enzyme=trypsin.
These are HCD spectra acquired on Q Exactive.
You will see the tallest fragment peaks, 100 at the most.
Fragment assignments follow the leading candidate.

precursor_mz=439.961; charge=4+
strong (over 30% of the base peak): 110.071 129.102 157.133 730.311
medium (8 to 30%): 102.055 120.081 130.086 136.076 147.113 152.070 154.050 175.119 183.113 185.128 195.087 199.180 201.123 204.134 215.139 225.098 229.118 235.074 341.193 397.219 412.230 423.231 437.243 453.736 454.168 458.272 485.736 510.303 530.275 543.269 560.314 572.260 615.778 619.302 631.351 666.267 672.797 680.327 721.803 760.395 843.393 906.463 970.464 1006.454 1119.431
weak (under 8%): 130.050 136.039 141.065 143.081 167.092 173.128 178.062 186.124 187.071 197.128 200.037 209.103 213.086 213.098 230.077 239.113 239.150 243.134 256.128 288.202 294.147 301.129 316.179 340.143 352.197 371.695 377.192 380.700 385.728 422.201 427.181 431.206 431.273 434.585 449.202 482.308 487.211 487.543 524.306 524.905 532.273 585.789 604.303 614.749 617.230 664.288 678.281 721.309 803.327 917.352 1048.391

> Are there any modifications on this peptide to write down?
Yes, as follows: deamidation on N4.

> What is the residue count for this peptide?
15 residues long.

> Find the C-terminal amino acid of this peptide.
Lysine [K].

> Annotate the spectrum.
110.071 (immonium H), 129.102 (y1-H2O), 130.086 (y1-NH3), 136.076 (immonium Y), 147.113 (y1), 157.133 (a2), 167.092 (internal HG-CO), 185.128 (b2), 186.124 (y2-H2O), 195.087 (internal HG), 201.123 (internal LN[Deamidated]-CO), 204.134 (y2), 209.103 (internal AH), 225.098 (internal SH), 229.118 (internal LN[Deamidated]), 230.077 (internal N[Deamidated]N), 301.129 (internal HY), 340.143 (internal HMA), 341.193 (y3), 412.230 (y4), 422.201 (y7²⁺), 449.202 (b11³⁺), 454.168 (internal N[Deamidated]NSH), 487.211 (y12³⁺), 487.543 (y12³⁺ isotope), 524.905 (y13³⁺), 543.269 (y5), 572.260 (y9²⁺), 615.778 (y10²⁺), 672.797 (y11²⁺), 680.327 (y6), 721.309 (y12-H2O²⁺), 721.803 (y12-NH3²⁺), 730.311 (y12²⁺), 843.393 (y7), 1006.454 (y8)

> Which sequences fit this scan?
ALLN[Deamidated]NSHYYHMAHGK
Confidence: good, 90%
Alternatives: ALLNN[Deamidated]SHYYHMAHGK, speculative, 5%

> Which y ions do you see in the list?
y1, y2, y3, y4, y5, y6, y7, y8, y9, y10, y11, y12 and y13.

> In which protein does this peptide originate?
Dihydrolipoyl dehydrogenase, mitochondrial (DLD, P09622), residues 90 to 104.

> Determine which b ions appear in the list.
b2 and b11.

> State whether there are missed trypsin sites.
Zero.